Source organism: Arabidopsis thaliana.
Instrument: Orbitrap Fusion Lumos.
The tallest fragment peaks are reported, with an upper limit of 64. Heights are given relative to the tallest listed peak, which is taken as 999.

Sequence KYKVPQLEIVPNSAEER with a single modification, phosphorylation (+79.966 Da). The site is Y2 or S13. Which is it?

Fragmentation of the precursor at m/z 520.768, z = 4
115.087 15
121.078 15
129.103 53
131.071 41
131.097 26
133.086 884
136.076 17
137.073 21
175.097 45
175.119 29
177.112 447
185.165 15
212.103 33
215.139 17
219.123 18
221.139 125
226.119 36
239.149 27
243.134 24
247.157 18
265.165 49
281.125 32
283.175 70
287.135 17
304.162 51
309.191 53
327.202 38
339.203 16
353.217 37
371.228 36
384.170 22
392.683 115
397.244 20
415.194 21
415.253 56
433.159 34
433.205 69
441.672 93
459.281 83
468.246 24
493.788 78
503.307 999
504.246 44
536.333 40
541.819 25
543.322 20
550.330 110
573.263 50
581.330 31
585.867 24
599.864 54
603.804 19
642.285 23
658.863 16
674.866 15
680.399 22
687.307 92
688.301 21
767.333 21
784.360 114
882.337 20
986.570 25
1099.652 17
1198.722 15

When tested against y7(2+) at 441.672, b8(2+) at 493.788 and b9(2+) at 550.330, the placement at S13 holds and the placement at Y2 does not. Site = S13; peptide = KYKVPQLEIVPNS[Phospho]AEER.

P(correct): 99%
Annotation: y7-H3PO4(2+) = 392.683; y7-H3PO4 = 784.360; b9(2+) = 550.330; y7(2+) = 441.672; y6-H3PO4 = 687.307; b8(2+) = 493.788; y3 = 433.205; b10(2+) = 599.864; y2 = 304.162; y5-H3PO4 = 573.263; y4 = 504.246; y7-NH3(2+) = 433.159; internal PQLEI = 581.330; y1 = 175.119; b9-NH3(2+) = 541.819; b8 = 986.570; internal PQLE = 468.246; internal PQLEIV = 680.399; y3-H2O = 415.194; y6-H3PO4+i = 688.301; y7 = 882.337; y2-NH3 = 287.135; Imm-Y = 136.076; b9 = 1099.652; internal PQL = 339.203; b10 = 1198.722